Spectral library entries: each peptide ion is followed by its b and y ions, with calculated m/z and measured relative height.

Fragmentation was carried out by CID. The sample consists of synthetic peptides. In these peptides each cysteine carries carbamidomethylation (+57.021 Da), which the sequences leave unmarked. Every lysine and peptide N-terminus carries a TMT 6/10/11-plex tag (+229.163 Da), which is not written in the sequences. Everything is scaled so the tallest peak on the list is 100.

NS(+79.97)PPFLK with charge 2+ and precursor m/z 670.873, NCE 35
344.213 [3] b1
376.276 [3] y1
489.360 [2] y2
511.211 [18] b2
608.264 [1] b3
636.428 [2] y3
733.481 [2] y4
830.534 [100] y5
965.469 [2] b6

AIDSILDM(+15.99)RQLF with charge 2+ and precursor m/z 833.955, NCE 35
414.291 [4] b2
529.318 [46] b3
616.350 [4] b4
630.845 [4] b9²⁺
694.874 [8] b10²⁺
710.365 [54] y5
729.434 [12] b5
751.416 [29] b11²⁺
842.518 [8] b6
957.545 [100] b7
1138.593 [25] y9

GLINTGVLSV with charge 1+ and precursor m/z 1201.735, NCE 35
400.276 [6] b2
513.360 [18] b3
627.403 [19] b4
728.450 [19] b5
785.472 [38] b6
884.540 [98] b7
997.624 [100] b8
1084.656 [57] b9